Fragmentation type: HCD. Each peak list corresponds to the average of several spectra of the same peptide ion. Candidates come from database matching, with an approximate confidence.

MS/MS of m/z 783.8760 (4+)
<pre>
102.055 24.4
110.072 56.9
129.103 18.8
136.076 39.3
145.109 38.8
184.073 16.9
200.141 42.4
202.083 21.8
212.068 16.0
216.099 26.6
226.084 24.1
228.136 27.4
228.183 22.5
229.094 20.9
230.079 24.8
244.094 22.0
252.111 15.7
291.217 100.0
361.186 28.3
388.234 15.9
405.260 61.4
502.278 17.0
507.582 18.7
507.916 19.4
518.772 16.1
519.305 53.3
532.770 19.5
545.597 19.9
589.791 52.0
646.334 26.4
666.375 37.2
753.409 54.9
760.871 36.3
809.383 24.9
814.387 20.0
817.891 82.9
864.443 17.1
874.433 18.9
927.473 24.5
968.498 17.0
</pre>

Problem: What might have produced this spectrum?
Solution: (itraq4)-TDTHTNIHNINDNIENSSSQSFNNK(itraq4)
Estimated confidence: 99%

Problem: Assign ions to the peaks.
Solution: imm. E at 102.06 | imm. H at 110.07 | tag ion at 145.11 | internal NS-H2O at 184.07 | internal NI-CO at 200.14 | internal NS at 202.08 | internal TN at 216.10 | internal EN-H2O at 226.08 | internal NI at 228.14 | internal NN at 229.09 | internal ND at 230.08 | internal EN at 244.09 | internal HN at 252.11 | y1 at 291.22 | b2 at 361.19 | y2-NH3 at 388.23 | y2 at 405.26 | y3-NH3 at 502.28 | b12+++ at 507.58 | b12+++ isotope at 507.92 | y3 at 519.31 | b8++ at 532.77 | b13+++ at 545.60 | b9++ at 589.79 | b10++ at 646.33 | y4 at 666.38 | y5 at 753.41 | b12++ at 760.87 | b13-NH3++ at 809.38 | b6 at 814.39 | b13++ at 817.89 | y6-NH3 at 864.44 | b14++ at 874.43 | b7 at 927.47 | y7 at 968.50